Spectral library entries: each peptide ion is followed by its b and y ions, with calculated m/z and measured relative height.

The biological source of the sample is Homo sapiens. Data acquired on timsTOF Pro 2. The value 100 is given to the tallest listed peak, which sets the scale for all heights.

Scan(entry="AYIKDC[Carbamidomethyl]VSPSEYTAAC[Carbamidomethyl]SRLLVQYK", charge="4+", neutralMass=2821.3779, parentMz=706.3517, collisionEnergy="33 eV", ms2=[(235.108, 55, "b2+"), (310.176, 40, "y2+"), (348.192, 8, "b3+"), (425.710, 99, "b7++"), (438.235, 76, "y3+"), (583.821, 85, "y9++"), (654.858, 41, "y11++"), (705.382, 62, "y12++"), (751.344, 62, "b6+"), (763.471, 40, "y6+"), (786.914, 37, "y13++"), (850.413, 34, "b7+"), (851.435, 65, "y14++"), (894.951, 67, "y15++"), (937.445, 42, "b8+"), (943.477, 100, "y16++"), (1036.528, 30, "y18++"), (1166.635, 13, "y9+"), (1238.104, 7, "y21++"), (1250.572, 56, "b11+")])

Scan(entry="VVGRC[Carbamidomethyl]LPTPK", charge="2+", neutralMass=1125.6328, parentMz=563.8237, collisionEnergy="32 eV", ms2=[(244.166, 55, "y2+"), (345.213, 57, "y3+"), (412.267, 16, "b4+"), (442.266, 19, "y4+"), (555.350, 23, "y5+"), (572.297, 19, "b5+"), (685.381, 53, "b6+"), (715.381, 15, "y6+"), (782.434, 17, "b7+"), (883.482, 100, "b8+"), (928.503, 35, "y8+"), (980.535, 16, "b9+"), (1027.572, 14, "y9+")])

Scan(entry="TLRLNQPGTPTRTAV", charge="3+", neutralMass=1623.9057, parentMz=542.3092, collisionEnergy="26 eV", ms2=[(322.690, 42, "y6++"), (363.716, 38, "b6++"), (371.240, 35, "b3+"), (440.754, 50, "b8++"), (446.272, 35, "y4+"), (450.251, 37, "y9++"), (491.277, 53, "b9++"), (514.280, 18, "y10++"), (547.320, 56, "y5+"), (598.367, 33, "b5+"), (644.373, 90, "y6+"), (668.378, 49, "b12++"), (705.894, 61, "y13++"), (726.426, 77, "b6+"), (745.420, 37, "y7+"), (754.421, 40, "b14++"), (802.442, 22, "y8+"), (880.500, 33, "b8+"), (899.495, 33, "y9+"), (981.548, 100, "b9+")])

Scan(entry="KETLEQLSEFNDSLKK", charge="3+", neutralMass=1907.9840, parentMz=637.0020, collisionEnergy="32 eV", ms2=[(258.145, 9, "b2+"), (275.208, 18, "y2+"), (352.701, 6, "y6++"), (359.193, 11, "b3+"), (388.292, 27, "y3+"), (421.735, 34, "b7++"), (426.235, 100, "y7++"), (465.251, 28, "b8++"), (472.277, 32, "b4+"), (475.324, 20, "y4+"), (490.756, 22, "y8++"), (529.772, 27, "b9++"), (534.272, 53, "y9++"), (590.351, 36, "y5+"), (590.814, 19, "y10++"), (601.319, 37, "b5+"), (704.394, 67, "y6+"), (719.365, 19, "y12++"), (729.378, 65, "b6+"), (775.907, 29, "y13++"), (826.430, 29, "y14++"), (842.462, 13, "b7+"), (851.462, 24, "y7+"), (881.947, 20, "b15++"), (890.952, 27, "y15++"), (929.494, 20, "b8+"), (980.505, 36, "y8+"), (1058.536, 22, "b9+"), (1067.537, 69, "y9+"), (1180.621, 16, "y10+"), (1205.605, 8, "b10+"), (1308.679, 10, "y11+")])